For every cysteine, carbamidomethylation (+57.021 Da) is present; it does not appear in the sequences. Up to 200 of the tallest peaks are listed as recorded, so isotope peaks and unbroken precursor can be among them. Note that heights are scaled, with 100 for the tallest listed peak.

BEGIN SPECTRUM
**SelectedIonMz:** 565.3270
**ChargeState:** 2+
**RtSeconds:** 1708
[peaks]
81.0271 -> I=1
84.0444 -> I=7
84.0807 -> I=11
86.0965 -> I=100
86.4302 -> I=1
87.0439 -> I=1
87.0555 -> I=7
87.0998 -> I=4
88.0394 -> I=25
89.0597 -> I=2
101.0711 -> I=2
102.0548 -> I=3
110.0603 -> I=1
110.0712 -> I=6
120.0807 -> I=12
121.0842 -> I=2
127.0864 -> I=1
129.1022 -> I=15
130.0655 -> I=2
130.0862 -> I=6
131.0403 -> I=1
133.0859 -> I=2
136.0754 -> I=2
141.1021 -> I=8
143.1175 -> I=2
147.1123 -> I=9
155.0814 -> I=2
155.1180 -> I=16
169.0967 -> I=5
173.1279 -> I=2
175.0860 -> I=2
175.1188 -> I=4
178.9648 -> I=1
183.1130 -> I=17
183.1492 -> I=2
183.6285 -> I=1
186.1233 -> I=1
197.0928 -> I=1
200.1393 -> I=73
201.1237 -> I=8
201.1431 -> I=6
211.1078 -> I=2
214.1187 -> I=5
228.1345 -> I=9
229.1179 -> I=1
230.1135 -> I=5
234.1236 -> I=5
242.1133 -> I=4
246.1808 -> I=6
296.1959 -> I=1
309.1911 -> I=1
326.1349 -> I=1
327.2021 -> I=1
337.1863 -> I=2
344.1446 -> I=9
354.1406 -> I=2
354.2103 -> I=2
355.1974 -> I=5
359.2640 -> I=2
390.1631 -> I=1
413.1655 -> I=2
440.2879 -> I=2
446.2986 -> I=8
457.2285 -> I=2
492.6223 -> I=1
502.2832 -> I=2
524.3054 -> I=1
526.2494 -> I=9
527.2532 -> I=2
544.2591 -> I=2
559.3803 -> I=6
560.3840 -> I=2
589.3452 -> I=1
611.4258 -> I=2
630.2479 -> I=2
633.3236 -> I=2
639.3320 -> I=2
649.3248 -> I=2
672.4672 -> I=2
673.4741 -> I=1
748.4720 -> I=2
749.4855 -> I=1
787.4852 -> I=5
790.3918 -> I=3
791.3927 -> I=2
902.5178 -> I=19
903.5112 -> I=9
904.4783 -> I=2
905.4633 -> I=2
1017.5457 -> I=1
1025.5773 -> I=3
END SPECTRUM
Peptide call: NIDDIISIVK [99%]
PTMs: none
Formula: C50H88N12O17
Monoisotopic mass: 1128.6390 Da
Share of listed intensity explained: 67%
Cleavages seen: 8 of 9
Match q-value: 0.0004
Residues the ladder does not order: N1-I2
Fragment assignments: 86.0965: imm(L/I) | 200.1393: a2 | 88.0394: imm(D) | 902.5178: y8 | 183.1130: internal IS-H2O | 129.1022: y1-H2O | 84.0807: imm(K-NH3) | 903.5112: y8 M+1 | 344.1446: internal IDD | 147.1123: y1 | 228.1345: b2 | 201.1237: internal IS | 446.2986: y4 | 87.0555: a1 | 559.3803: y5 | 246.1808: y2 | 201.1431: a2 M+1 | 130.0862: y1-NH3 | 787.4852: y7 | 457.2285: internal IDDI | 211.1078: b2-NH3 | 359.2640: y3 | 560.3840: y5 M+1 | 672.4672: y6 | 173.1279: internal IS-CO | 229.1179: internal ID | 673.4741: y6 M+1 | 326.1349: b3-NH3

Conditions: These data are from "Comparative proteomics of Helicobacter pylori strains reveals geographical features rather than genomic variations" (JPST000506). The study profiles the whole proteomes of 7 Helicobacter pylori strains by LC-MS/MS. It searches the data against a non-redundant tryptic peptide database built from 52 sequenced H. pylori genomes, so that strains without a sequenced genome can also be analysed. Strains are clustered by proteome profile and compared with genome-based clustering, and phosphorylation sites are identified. Sample conditions: organism: Helicobacter pylori. Enzymatic digestion was performed using trypsin.